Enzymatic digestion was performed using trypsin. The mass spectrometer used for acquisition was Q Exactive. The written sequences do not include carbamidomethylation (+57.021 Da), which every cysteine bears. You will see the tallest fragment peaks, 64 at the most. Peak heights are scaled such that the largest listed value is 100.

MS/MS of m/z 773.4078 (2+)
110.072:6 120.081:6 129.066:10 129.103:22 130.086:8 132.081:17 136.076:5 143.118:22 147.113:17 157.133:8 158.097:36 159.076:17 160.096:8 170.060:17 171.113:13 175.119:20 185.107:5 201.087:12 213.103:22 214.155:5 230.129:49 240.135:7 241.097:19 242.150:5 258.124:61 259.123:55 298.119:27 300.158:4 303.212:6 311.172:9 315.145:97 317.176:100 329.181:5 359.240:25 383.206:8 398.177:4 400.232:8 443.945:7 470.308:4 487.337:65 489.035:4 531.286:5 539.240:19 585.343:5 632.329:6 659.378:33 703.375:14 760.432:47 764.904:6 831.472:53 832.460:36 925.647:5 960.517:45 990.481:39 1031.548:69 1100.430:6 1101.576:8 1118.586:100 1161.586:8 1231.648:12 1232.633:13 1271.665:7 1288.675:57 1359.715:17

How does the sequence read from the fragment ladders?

With m/z 773.4078 and charge 2+, the precursor has a neutral mass of 1544.801 Da.

Start at 19.018 (water plus a proton) and follow the y series from the C-terminus:
y1 147.113: +128.095 = K
y2 303.212: +156.099 = R
y4 487.337: +184.125 = a gap, perhaps A + L/I
y6 659.378: +172.041 = a gap, perhaps D + G
y7 760.432: +101.054 = T
y8 831.472: +71.040 = A
y9 960.517: +129.045 = E
y10 1031.548: +71.031 = A
y11 1118.586: +87.038 = S
y13 1288.675: +170.089 = a gap, perhaps A + V, or G + L/I
y14 1359.715: +71.040 = A
Difference between MH+ and the last y ion: 186.09 = W

b-ion ladder, read starting at the N-terminus, from a single proton (1.007):
b2 258.124: +257.117 = a gap, perhaps A + W, or E + Q
b3 315.145: +57.021 = G

b 315.145 plus y 1118.586 differs from the neutral mass plus two protons by 113.08 = L/I

Combined: WAGLSAEAT<172.041><184.125>RK. These steps give only the mass of each gap. Mass does not tell L from I, so L stands for either.

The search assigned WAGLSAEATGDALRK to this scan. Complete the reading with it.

- GD: calculated 172.048, observed 172.041
- AL: calculated 184.121, observed 184.125
The whole peptide comes to 1544.795 Da, against 1544.801 measured.

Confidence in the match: 99%
What each peak is:
mz,ion
147.11,y1+
303.21,y2+
487.34,y4+
659.38,y6+
760.43,y7+
831.47,y8+
960.52,y9+
1031.55,y10+
1118.59,y11+
1231.65,y12+
1288.68,y13+
1359.72,y14+
258.12,b2+
315.15,b3+
129.10,y1-H2O+
130.09,y1-NH3+
470.31,y4-NH3+
585.34,y5-NH3+
1271.67,y13-NH3+
230.13,a2+
764.90,parent-NH3++
129.07,int AG
143.12,int GL-CO
159.08,int SA
171.11,int GL
201.09,int AE
242.15,int AGL
300.16,int DAL
329.18,int AGLS